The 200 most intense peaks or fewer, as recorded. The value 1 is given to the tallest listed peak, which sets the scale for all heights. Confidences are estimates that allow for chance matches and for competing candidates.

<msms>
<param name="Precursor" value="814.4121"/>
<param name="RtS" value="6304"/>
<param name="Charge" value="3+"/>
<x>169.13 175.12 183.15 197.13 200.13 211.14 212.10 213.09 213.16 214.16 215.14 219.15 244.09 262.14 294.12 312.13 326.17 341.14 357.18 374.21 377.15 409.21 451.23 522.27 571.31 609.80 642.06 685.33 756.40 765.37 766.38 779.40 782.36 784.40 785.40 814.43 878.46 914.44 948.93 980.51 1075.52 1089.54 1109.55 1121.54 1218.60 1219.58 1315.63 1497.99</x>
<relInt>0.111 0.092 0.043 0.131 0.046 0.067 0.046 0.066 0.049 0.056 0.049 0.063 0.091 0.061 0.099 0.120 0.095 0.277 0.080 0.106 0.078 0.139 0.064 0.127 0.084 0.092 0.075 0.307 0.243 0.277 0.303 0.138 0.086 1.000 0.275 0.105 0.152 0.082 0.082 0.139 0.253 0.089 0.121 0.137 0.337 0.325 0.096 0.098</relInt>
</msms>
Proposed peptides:
1. SSHPIYVPVENPDQINEIFDK - 90%
Modifications: none; Monoisotopic mass: 2440.1911 Da; Error: +9.6 ppm; Explained intensity: 72%; Bond coverage: 13 of 20; Measured neutral mass: 2440.214 Da
Peak identities:
ion	m/z
internal-VP-CO	169.13
internal-PI-CO	183.15
internal-VP	197.13
internal-PI	211.14
internal-NP	212.10
internal-PD	213.09
internal-EN	244.09
y_2	262.14
b_3-H2O	294.12
b_3	312.13
y_5²⁺	326.17
internal-ENP	341.14
internal-PIY	374.21
y_3	409.21
b_5	522.27
y_10²⁺	609.80
b_6	685.33
a_7	756.40
y_6	765.37
b_7-H2O	766.38
b_7	784.40
b_7 M+1	785.40
y_7	878.46
b_9	980.51
b_10	1109.55
y_9	1121.54
y_10	1218.60
y_11-NH3	1315.63

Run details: The biological source of the sample is Mytilus edulis. Experimental condition: material: digestive gland mitochondria; extract: phosphoprotein enrichment; treatment: normoxic control. Cleavage enzyme: trypsin. Spectra from Q Exactive.